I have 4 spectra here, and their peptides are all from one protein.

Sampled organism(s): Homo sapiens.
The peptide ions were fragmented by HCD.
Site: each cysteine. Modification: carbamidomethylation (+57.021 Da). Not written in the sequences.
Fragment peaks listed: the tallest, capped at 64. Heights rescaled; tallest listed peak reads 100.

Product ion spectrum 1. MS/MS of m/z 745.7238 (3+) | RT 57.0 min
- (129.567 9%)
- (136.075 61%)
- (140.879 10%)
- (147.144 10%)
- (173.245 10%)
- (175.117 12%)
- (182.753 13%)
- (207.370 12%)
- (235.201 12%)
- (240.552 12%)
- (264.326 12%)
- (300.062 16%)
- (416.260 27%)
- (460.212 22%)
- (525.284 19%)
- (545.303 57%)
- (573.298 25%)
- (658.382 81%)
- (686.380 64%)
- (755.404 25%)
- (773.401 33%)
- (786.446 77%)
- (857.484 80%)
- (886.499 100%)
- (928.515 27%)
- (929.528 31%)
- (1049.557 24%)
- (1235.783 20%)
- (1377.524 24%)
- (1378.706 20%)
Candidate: RTSDLISLYEEAAQIEQLR
Confidence in the match: confident
Ions assigned: Imm-Y 136.075; y1 175.117; y3 416.260; b4 460.212; b9^2 525.284; y4 545.303; b5 573.298; y5 658.382; b6 686.380; b7-H2O 755.404; b7 773.401; y6 786.446; y7 857.484; b8 886.499; y8 928.515; b9 1049.557

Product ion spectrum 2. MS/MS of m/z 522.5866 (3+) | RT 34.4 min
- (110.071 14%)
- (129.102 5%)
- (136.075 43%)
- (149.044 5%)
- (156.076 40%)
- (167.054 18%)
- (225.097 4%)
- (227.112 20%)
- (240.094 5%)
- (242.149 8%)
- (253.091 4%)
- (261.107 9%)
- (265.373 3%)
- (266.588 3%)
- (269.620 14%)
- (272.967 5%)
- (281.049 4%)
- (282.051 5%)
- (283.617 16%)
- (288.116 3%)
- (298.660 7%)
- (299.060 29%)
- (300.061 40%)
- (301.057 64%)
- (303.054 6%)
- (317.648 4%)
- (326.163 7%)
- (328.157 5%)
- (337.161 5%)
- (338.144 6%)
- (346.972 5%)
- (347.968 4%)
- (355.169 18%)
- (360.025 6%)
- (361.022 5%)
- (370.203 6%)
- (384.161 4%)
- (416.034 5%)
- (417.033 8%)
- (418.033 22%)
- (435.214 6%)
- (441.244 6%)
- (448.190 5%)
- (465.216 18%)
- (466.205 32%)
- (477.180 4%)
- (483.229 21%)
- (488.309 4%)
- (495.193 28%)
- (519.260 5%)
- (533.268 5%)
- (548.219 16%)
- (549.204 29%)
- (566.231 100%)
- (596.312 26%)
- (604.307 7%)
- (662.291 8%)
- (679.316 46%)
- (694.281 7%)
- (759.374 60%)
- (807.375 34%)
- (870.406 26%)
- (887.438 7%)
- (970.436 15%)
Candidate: N[Deamidated]HNQAIQYLQQAH
Confidence in the match: fairly confident
Also possible: NHN[Deamidated]QAIQYLQQAH, doubtful
Too few site-determining ions to place the modification firmly.
Ions assigned under the best match: Imm-H 110.071; Imm-Y 136.075; y1 156.076; a2 225.097; y2 227.112; internal IQ 242.149; b2 253.091; b5^2 283.617; y5^2 298.660; y3-H2O 337.161; y3-NH3 338.144; y3 355.169; internal QAIQ 441.244; y4-H2O 465.216; y4-NH3 466.205; b4-H2O 477.180; y4 483.229; b4 495.193; internal QYLQ 533.268; b5-H2O 548.219; b5-NH3 549.204; b5 566.231; y5 596.312; b6-NH3 662.291; b6 679.316; y6 759.374; b7 807.375; y7-NH3 870.406; y7 887.438; b8 970.436

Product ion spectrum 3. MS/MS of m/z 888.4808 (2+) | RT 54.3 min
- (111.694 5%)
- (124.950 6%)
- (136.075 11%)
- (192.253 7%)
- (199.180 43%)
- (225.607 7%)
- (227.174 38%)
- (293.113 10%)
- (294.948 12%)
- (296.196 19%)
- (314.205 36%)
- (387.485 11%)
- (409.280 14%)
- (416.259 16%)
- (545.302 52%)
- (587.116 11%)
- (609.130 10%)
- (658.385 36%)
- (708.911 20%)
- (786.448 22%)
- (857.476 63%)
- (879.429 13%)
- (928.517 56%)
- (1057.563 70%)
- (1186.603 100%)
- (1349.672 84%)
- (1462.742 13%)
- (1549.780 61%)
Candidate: LISLYEEAAQIEQLR
Confidence in the match: confident
Ions assigned: Imm-Y 136.075; a2 199.180; b2 227.174; internal YE 293.113; b3-H2O 296.196; b3 314.205; b4-H2O 409.280; y3 416.259; y4 545.302; y5 658.385; y6 786.448; y7 857.476; y8 928.517; y9 1057.563; y10 1186.603; y11 1349.672; y12 1462.742; y13 1549.780

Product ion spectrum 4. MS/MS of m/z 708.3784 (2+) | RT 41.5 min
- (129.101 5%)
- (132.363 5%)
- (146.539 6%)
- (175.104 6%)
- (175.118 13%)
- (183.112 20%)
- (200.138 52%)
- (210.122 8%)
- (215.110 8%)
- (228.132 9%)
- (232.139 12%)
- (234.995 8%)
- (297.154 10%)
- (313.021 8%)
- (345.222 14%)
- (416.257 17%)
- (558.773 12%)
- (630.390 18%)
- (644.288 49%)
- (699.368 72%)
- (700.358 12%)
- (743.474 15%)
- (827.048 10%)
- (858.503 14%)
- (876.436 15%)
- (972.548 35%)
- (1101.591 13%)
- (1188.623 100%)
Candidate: QVSENDLTLALGR
Confidence in the match: confident
Ions assigned: y1 175.118; a2 200.138; b2-H2O 210.122; y2-NH3 215.110; b2 228.132; y2 232.139; b3-H2O 297.154; y3 345.222; y4 416.257; y6 630.390; prec-H2O^2 699.368; y7 743.474; y8 858.503; y9 972.548; y10 1101.591; y11 1188.623

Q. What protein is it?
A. Tetratricopeptide repeat protein 23-like (TTC23L, Q6PF05).

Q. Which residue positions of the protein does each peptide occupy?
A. QVSENDLTLALGR (209-221), RTSDLISLYEEAAQIEQLR (250-268), LISLYEEAAQIEQLR (254-268), NHNQAIQYLQQAH (270-282).

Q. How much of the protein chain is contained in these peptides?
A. 45/361 residues (12%).